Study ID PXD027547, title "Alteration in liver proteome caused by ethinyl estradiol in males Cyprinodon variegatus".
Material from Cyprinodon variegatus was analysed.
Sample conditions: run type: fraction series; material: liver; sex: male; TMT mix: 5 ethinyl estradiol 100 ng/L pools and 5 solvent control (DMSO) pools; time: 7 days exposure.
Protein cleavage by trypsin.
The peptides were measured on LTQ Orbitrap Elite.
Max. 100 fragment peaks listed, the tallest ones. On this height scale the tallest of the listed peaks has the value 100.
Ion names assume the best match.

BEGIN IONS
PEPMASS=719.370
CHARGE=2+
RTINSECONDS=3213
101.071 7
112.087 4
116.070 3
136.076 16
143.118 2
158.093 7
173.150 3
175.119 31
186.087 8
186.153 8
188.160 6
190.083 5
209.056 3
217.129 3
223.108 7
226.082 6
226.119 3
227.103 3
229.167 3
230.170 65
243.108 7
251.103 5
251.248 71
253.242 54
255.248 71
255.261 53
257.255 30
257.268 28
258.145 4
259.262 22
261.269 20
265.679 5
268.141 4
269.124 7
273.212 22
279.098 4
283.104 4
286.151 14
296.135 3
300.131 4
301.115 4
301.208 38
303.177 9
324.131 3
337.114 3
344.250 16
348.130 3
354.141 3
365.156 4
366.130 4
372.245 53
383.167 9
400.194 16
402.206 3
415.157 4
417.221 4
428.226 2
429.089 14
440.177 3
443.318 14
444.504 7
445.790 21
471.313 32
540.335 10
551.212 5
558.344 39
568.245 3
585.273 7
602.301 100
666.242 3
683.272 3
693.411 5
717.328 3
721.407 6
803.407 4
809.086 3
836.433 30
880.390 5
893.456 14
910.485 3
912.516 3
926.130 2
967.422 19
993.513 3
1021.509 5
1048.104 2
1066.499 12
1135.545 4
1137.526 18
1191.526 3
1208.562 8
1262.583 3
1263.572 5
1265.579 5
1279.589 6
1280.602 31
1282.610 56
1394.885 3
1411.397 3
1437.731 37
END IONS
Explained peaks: 101.071 is imm. Q; 112.087 is imm. R-NH3; 136.076 is imm. Y; 158.093 is y_1-NH3; 175.119 is y_1; 230.170 is cleaved tag; 258.145 is internal-AVS; 273.212 is a_1; 286.151 is y_2-NH3; 300.131 is internal-GQN; 301.115 is internal-DGQ; 301.208 is b_1; 303.177 is y_2; 344.250 is a_2; 366.130 is internal-SYD; 372.245 is b_2; 400.194 is y_3-NH3; 415.157 is internal-DGQN; 417.221 is y_3; 443.318 is a_3; 471.313 is b_3; 540.335 is b_4-H2O; 558.344 is b_4; 585.273 is y_5-NH3; 602.301 is y_5; 693.411 is a_5; 717.328 is y_6; 721.407 is b_5; 836.433 is b_6; 880.390 is y_7; 893.456 is b_7; 967.422 is y_8; 993.513 is a_8; 1021.509 is b_8; 1066.499 is y_9; 1137.526 is y_10; 1437.731 is precursor
Suggested sequence: [TMT6plex]-AAVSYDGQNQR [99%]
Explained intensity: 50%; Source protein: Mammalian ependymin-related protein 1 (A0A3Q2CS84); Organism: Cyprinodon variegatus; Order not shown by the fragments: none